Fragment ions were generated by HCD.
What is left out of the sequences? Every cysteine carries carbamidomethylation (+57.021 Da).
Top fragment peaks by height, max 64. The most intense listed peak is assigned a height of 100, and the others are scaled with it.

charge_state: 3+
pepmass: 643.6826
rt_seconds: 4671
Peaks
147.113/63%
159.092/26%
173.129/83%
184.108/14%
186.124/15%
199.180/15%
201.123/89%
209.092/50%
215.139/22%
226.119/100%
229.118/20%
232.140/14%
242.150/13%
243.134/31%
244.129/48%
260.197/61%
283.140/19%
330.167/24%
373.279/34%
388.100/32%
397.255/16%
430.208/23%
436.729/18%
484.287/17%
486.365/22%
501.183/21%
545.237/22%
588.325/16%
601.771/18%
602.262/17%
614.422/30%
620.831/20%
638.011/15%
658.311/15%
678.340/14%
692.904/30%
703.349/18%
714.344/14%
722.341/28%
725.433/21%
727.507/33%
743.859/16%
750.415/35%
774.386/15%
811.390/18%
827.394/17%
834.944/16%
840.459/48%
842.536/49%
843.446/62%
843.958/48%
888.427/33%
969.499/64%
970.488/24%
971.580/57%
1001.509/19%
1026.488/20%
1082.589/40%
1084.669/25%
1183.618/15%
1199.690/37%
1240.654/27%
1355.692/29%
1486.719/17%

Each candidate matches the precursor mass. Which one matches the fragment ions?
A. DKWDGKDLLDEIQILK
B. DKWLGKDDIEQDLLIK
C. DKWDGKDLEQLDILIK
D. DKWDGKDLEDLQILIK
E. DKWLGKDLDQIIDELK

D - DKWDGKDLEDLQILIK. Counting the matched b and y ions gives 15 for A, 10 for B, 16 for C, 19 for D and 6 for E.

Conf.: secure, 99%
Assigned peaks: 147.113: y1, 159.092: immonium W, 186.124: internal GK, 201.123: internal DL-CO, 215.139: internal LE-CO, 226.119: b2-H2O, 229.118: internal DL, 242.150: internal LQ, 243.134: internal LE, 244.129: b2, 260.197: y2, 373.279: y3, 430.208: b3, 486.365: y4, 545.237: b4, 601.771: b10^2, 602.262: b5, 614.422: y5, 638.011: parent-NH3^3, 658.311: b11^2, 692.904: y12^2, 722.341: b12^2, 727.507: y6, 750.415: y13^2, 834.944: y14-NH3^2, 842.536: y7, 971.580: y8, 1084.669: y9, 1199.690: y10